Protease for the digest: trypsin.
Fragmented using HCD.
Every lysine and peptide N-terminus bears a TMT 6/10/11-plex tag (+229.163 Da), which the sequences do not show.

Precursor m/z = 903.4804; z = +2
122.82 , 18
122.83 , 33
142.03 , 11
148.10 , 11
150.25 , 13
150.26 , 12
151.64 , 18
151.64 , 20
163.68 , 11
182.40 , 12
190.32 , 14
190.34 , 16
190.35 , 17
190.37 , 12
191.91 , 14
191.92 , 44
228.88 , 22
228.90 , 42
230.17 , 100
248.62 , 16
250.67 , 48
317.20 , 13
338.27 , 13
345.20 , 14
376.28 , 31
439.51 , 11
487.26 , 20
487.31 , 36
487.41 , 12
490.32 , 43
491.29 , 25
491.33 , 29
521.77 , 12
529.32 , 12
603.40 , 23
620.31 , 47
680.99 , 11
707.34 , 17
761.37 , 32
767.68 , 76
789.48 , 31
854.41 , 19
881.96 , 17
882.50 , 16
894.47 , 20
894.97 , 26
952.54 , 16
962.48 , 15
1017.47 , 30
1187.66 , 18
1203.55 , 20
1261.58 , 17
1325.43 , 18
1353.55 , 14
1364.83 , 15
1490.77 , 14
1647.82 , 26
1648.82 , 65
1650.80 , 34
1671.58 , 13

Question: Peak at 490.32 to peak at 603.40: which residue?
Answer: The observed gap, 113.08, agrees with the residue mass of leucine or isoleucine (L/I), 113.08.

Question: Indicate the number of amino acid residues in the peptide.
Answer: 11 residues in total.

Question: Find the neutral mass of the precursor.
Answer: 1804.946 Da, from (m/z − 1.00728) × 2.

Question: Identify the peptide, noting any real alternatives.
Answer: SSTDSFYWLNK
Conf.: near certain

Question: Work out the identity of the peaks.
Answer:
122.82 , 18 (?)
122.83 , 33 (?)
142.03 , 11 (?)
148.10 , 11 (?)
150.25 , 13 (?)
150.26 , 12 (?)
151.64 , 18 (?)
151.64 , 20 (?)
163.68 , 11 (?)
182.40 , 12 (?)
190.32 , 14 (?)
190.34 , 16 (?)
190.35 , 17 (?)
190.37 , 12 (?)
191.91 , 14 (?)
191.92 , 44 (?)
228.88 , 22 (?)
228.90 , 42 (?)
230.17 , 100 (whole tag)
248.62 , 16 (?)
250.67 , 48 (?)
317.20 , 13 (b1)
338.27 , 13 (?)
345.20 , 14 (?)
376.28 , 31 (y1)
439.51 , 11 (?)
487.26 , 20 (?)
487.31 , 36 (?)
487.41 , 12 (?)
490.32 , 43 (y2)
491.29 , 25 (?)
491.33 , 29 (?)
521.77 , 12 (?)
529.32 , 12 (?)
603.40 , 23 (y3)
620.31 , 47 (b4)
680.99 , 11 (?)
707.34 , 17 (b5)
761.37 , 32 (?)
767.68 , 76 (?)
789.48 , 31 (y4)
854.41 , 19 (b6)
881.96 , 17 (?)
882.50 , 16 (?)
894.47 , 20 (precursor-18^2+)
894.97 , 26 (precursor-17^2+)
952.54 , 16 (y5)
962.48 , 15 (?)
1017.47 , 30 (b7)
1187.66 , 18 (?)
1203.55 , 20 (b8)
1261.58 , 17 (?)
1325.43 , 18 (?)
1353.55 , 14 (?)
1364.83 , 15 (?)
1490.77 , 14 (?)
1647.82 , 26 (?)
1648.82 , 65 (?)
1650.80 , 34 (?)
1671.58 , 13 (?)